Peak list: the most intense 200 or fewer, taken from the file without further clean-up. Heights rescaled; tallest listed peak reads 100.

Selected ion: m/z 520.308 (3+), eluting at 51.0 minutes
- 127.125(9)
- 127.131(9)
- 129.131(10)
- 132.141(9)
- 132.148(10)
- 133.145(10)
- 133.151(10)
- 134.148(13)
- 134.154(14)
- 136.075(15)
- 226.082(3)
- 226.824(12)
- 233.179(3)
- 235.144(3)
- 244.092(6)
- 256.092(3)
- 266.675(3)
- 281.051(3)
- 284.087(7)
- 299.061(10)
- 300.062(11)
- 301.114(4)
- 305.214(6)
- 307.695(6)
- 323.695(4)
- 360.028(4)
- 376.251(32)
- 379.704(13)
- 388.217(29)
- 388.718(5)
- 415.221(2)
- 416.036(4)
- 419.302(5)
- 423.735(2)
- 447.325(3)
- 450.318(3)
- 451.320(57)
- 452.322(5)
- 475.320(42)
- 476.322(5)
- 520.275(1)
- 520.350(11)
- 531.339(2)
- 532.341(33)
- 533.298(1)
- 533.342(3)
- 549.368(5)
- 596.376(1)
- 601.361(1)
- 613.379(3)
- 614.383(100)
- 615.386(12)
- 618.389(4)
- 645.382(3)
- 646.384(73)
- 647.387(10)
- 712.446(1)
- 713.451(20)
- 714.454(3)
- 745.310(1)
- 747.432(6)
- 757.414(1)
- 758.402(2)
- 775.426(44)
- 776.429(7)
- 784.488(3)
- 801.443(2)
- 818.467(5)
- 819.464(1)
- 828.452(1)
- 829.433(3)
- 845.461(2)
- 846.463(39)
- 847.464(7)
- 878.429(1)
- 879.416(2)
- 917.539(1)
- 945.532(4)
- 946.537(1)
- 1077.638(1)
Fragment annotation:
  614.383 y2
  646.384 b4
  451.320 y1
  775.426 b5
  475.320 b2
  846.463 b6
  532.341 b3
  376.251 b1
  713.451 y3
  136.075 immonium Y
  134.154 reporter
  134.148 reporter
  615.386 y2 iso1
  132.148 reporter
  129.131 reporter
  133.145 reporter
  647.387 b4 iso1
  133.151 reporter
  127.131 reporter
  132.141 reporter
  127.125 reporter
  776.429 b5 iso1
  847.464 b6 iso1
  305.214 tag ion
  307.695 y2^2
  747.432 a5
  244.092 int. NE
  476.322 b2 iso1
  452.322 y1 iso1
  818.467 a6
  945.532 b7
  618.389 a4
  301.114 int. GNE
  533.342 b3 iso1
  714.454 y3 iso1
  829.433 b6-NH3
  447.325 a2
  226.082 int. NE-H2O
  784.488 y4
  758.402 b5-NH3
  596.376 y2-H2O
  828.452 b6-H2O
  757.414 b5-H2O
  917.539 a7
  946.537 b7 iso1
  819.464 a6 iso1
Peptide: (+304.21)-AVGNEAVYK(+304.21)
Estimated probability: 99%
Modified residues: a TMTpro tag on the N-terminus and a TMTpro tag on K9 | Theoretical neutral mass: 1557.9012 Da | Bond coverage: 8 of 8 | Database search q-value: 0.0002 | Precursor neutral mass: 1557.902 Da | Order not shown by the fragments: none

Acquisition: The sample analysed here came from Bdellovibrio bacteriovorus HD100. Sample conditions: strain: HD100 and K-12 MG1655; material: cell pellet; genotype: wild type; medium: Ca/HEPES buffer. The enzyme used for digestion was trypsin. Acquisition instrument: Orbitrap Fusion Lumos.